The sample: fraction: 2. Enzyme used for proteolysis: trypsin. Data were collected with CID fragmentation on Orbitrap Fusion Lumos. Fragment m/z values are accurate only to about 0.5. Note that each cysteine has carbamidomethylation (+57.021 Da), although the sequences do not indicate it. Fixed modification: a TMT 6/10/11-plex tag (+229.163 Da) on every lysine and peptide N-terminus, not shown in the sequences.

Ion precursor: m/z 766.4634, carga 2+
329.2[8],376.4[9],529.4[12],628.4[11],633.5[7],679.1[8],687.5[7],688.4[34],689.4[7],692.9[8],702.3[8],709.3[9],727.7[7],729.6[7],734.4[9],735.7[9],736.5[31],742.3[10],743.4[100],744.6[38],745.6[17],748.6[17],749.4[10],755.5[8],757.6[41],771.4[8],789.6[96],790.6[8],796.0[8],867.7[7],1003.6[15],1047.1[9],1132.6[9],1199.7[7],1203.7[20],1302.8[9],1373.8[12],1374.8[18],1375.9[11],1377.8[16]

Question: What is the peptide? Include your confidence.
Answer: VAEITKEQR, confident

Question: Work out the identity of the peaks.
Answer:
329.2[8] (b1+),376.4[9] (unassigned),529.4[12] (b3+),628.4[11] (unassigned),633.5[7] (unassigned),679.1[8] (unassigned),687.5[7] (unassigned),688.4[34] (unassigned),689.4[7] (unassigned),692.9[8] (unassigned),702.3[8] (unassigned),709.3[9] (unassigned),727.7[7] (unassigned),729.6[7] (unassigned),734.4[9] (unassigned),735.7[9] (unassigned),736.5[31] (unassigned),742.3[10] (unassigned),743.4[100] (b5+),744.6[38] (b5+ isotope),745.6[17] (unassigned),748.6[17] (unassigned),749.4[10] (unassigned),755.5[8] (unassigned),757.6[41] (precursor-H2O++),771.4[8] (unassigned),789.6[96] (y4+),790.6[8] (y4+ isotope),796.0[8] (unassigned),867.7[7] (unassigned),1003.6[15] (y6+),1047.1[9] (unassigned),1132.6[9] (y7+),1199.7[7] (unassigned),1203.7[20] (y8+),1302.8[9] (unassigned),1373.8[12] (unassigned),1374.8[18] (unassigned),1375.9[11] (unassigned),1377.8[16] (unassigned)